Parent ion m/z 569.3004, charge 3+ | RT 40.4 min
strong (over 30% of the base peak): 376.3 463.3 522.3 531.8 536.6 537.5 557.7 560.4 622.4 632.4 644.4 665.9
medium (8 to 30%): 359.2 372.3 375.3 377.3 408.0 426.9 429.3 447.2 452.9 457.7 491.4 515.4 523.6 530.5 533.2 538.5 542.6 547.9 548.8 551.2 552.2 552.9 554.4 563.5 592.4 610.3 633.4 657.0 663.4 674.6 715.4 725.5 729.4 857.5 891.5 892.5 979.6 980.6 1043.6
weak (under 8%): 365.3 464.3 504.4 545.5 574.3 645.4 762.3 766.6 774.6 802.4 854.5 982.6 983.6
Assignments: 376.3 = y1 +K[TMT6plex]; 463.3 = y2 +S; 592.4 = y3 +E; 663.4 = y4 +A; 674.6 = y10^2; 359.2 = b1 +[TMT6plex]-E; 729.4 = b4 +PC[Carbamidomethyl]L; 365.3 = b4^2; 857.5 = b5 +Q; 429.3 = b5^2; 457.7 = b6^2 +G; 1043.6 = b7 +E; 522.3 = b7^2; 557.7 = b8^2 +A; 622.4 = b9^2 +E; 665.9 = b10^2 +S; 574.3 = y3-18; 657.0 = b10-18^2; 563.5 = parent-18^3; 377.3 = y1+i; 464.3 = y2+i
Suggested sequence: [TMT6plex]-EPC[Carbamidomethyl]LQGEAESK[TMT6plex], 99%
Modifications: a TMT 6/10/11-plex tag on the N-terminus, carbamidomethylation on C3 and a TMT 6/10/11-plex tag on K11
Chemical formula: C66[13C]8H122N16[15N]2O25S
Monoisotopic mass: 1704.8758 Da
Precursor mass error: +2.1 ppm
Intensity explained: 40%
Protein: CMP-N-acetylneuraminate-beta-galactosamide-alpha-2,3-sialyltransferase 4 (ST3GAL4, Q11206)
Location: 44-54
Precursor neutral mass: 1704.879 Da

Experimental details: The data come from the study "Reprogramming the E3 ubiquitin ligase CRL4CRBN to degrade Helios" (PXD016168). Species: Homo sapiens. Recorded for this sample: run type: fraction series; strain: Jurkat; material: cells; health: T-cell acute lymphoblastic leukemia cell line; time: 4 hours; tmt channels: vehicle (DMSO) x3, ALV1 1 µM, ALV2 1 µM; fraction: 16. Proteins were proteolysed with trypsin. The measurements used Orbitrap Fusion Lumos as the mass spectrometer and CID for fragmentation. Fragments were measured at unit resolution, so match them within 0.5 m/z.